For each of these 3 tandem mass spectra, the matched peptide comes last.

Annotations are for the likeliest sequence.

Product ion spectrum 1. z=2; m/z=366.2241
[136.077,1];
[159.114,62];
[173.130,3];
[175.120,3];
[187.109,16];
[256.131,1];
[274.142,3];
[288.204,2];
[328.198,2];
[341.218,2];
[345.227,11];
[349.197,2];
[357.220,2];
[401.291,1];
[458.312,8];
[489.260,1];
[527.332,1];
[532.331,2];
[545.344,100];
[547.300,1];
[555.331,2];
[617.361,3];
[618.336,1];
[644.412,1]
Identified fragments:
y1 +R	175.120
y2 +L	288.204
y3 +G	345.227
y4 +L	458.312
y5 +S	545.344
y6 +V	644.412
b2 +SV	187.109
b3 +S	274.142
y3-NH3	328.198
y5-H2O	527.332
b3-H2O	256.131
a2	159.114
prec-H2O++	357.220
Likeliest peptide: SVSLGLR
Estimated confidence: secure
Precursor mass error: -0.1 ppm | Protein: ATP synthase subunit a (atp6, A0A1L6C3Z2) | Position in protein: 118-124

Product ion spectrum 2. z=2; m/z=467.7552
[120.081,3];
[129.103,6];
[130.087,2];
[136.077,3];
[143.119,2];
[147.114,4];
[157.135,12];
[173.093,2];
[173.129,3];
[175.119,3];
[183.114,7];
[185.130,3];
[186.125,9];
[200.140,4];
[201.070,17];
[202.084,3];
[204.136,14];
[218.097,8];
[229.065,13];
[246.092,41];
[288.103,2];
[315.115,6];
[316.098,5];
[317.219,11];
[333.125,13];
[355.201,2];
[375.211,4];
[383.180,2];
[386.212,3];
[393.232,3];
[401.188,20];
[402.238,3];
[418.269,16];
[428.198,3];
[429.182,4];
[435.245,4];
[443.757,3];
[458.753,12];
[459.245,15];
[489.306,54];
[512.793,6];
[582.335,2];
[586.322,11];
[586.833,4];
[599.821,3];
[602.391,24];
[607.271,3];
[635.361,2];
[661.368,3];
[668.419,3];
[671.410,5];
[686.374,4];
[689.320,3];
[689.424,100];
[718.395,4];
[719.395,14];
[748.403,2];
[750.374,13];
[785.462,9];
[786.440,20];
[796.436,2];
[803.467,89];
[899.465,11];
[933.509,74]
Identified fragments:
y1 +K	147.114
y2 +G	204.136
y3 +L	317.219
y4 +T	418.269
y5 +A	489.306
y6 +L	602.391
y7 +S	689.424
y8 +N	803.467
y8++	402.238
b2 +MN	246.092
b3 +S	333.125
y1-H2O	129.103
y1-NH3	130.087
y2-H2O	186.125
y7-H2O	671.410
y8-H2O	785.462
y8-NH3	786.440
y8-H2O++	393.232
b2-NH3	229.065
b3-H2O	315.115
b3-NH3	316.098
b4-H2O	428.198
b4-NH3	429.182
a2	218.097
prec-H2O++	458.753
prec-NH3++	459.245
int LA-CO	157.135
int AT	173.093
int LA	185.130
int NS	202.084
Likeliest peptide: MNSLATLGK
Estimated confidence: secure
Precursor mass error: +0.5 ppm | Protein: Fructose-bisphosphate aldolase (ald, E0D6T1) | Position in protein: 345-353

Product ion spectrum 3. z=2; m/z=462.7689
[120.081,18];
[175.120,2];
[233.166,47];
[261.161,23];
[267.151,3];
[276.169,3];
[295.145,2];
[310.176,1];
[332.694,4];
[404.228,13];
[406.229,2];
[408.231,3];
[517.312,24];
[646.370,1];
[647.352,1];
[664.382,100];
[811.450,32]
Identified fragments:
y1 +R	175.120
y2 +T	276.169
y3 +Q	404.228
y4 +L	517.312
y5 +F	664.382
y5++	332.694
y6 +F	811.450
y6++	406.229
b2 +LF	261.161
b3 +F	408.231
y5-H2O	646.370
y5-NH3	647.352
a2	233.166
int FF-CO	267.151
int FF	295.145
imm F	120.081
Likeliest peptide: LFFLQTR
Estimated confidence: secure
Precursor mass error: +0.4 ppm | Protein: Pyruvate, phosphate dikinase (A0A0B6VPV3) | Position in protein: 356-362

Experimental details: Origin (species): Diplonema papillatum. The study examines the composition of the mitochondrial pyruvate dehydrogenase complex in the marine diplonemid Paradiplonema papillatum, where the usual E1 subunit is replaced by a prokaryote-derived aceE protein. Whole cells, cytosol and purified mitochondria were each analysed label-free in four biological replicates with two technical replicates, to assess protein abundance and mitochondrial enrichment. The protein sample was treated with trypsin for digestion. Acquired on LTQ Orbitrap Elite. Charge deconvolution was applied to those fragments whose charge was readable.